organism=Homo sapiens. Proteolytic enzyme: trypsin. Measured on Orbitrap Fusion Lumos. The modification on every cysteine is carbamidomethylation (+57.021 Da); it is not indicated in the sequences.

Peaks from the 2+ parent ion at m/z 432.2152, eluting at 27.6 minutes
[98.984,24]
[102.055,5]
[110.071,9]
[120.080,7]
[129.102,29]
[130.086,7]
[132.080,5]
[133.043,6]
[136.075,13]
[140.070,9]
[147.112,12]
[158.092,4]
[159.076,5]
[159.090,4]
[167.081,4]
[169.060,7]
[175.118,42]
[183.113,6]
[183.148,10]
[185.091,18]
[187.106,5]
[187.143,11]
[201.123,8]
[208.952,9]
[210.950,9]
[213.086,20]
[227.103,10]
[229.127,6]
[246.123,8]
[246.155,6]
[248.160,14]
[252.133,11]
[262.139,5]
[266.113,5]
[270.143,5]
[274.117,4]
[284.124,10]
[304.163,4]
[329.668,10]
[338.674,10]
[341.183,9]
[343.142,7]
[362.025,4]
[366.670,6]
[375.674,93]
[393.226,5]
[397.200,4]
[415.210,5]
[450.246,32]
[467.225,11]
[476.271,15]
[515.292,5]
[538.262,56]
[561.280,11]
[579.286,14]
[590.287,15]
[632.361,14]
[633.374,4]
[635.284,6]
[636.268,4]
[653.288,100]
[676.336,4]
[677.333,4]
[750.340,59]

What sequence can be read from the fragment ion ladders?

A neutral mass of 862.416 Da follows from the precursor at m/z 432.2152 with charge 2+.

y series, read from the C-terminus, beginning at water plus a proton (19.018):
y1 175.118: +156.100 = R
y2 304.163: +129.045 = E
y3 467.225: +163.062 = Y
y4 538.262: +71.037 = A
y5 653.288: +115.026 = D
y6 750.340: +97.052 = P
Spacing between the final y ion and MH+: 113.08 = L/I

Matched peptide: LPDAYER. Calculated mass: 862.418 Da. Note that the steps do not separate L from I.

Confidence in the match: confident
Assignments:
- y1, 175.118
- y2, 304.163
- y3, 467.225
- y4, 538.262
- y5, 653.288
- y6, 750.340
- y6++, 375.674
- y1-NH3, 158.092
- y5-H2O, 635.284
- y5-NH3, 636.268
- y6-H2O++, 366.670
- a2, 183.148
- PD-CO internal, 185.091
- PD internal, 213.086
- PDA internal, 284.124
- imm. E, 102.055
- imm. Y, 136.075